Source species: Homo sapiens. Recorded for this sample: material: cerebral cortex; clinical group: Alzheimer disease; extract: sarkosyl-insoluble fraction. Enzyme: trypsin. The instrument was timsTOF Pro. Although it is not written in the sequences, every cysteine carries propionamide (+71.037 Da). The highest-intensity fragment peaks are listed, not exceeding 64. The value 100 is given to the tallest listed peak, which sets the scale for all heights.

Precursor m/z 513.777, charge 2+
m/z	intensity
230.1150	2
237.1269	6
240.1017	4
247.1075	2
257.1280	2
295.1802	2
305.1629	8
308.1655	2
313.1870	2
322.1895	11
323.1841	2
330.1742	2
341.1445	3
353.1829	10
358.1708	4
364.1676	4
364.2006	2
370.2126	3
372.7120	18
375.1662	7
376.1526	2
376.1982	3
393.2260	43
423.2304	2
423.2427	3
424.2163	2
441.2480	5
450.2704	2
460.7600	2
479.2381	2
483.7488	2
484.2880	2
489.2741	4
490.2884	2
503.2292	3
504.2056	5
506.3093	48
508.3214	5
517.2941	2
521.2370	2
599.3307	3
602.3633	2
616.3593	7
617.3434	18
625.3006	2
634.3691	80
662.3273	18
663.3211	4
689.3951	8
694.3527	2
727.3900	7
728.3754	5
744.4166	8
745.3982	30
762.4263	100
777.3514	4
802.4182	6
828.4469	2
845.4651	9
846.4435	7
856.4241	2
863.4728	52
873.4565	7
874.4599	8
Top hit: YTQQLAFR
Estimated confidence: 99%
Molecular formula: C47H71N13O13
Calculated mass: 1025.5294 Da
Matched intensity: 72%
Bonds covered: 6 of 7
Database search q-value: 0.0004
Order not shown by the fragments: F7-R8
Fragment matches: 230.1150 [internal TQ], 237.1269 [a2], 247.1075 [b2-H2O], 305.1629 [y2-NH3], 313.1870 [internal QLA], 322.1895 [y2], 358.1708 [internal TQQ], 370.2126 [internal QQL], 375.1662 [b3-H2O], 376.1526 [b3-NH3], 376.1982 [y3-NH3], 393.2260 [y3], 441.2480 [internal QQLA], 503.2292 [b4-H2O], 504.2056 [b4-NH3], 506.3093 [y4], 521.2370 [b4], 617.3434 [y5-NH3], 634.3691 [y5], 745.3982 [y6-NH3], 762.4263 [y6], 845.4651 [y7-H2O], 846.4435 [y7-NH3], 863.4728 [y7]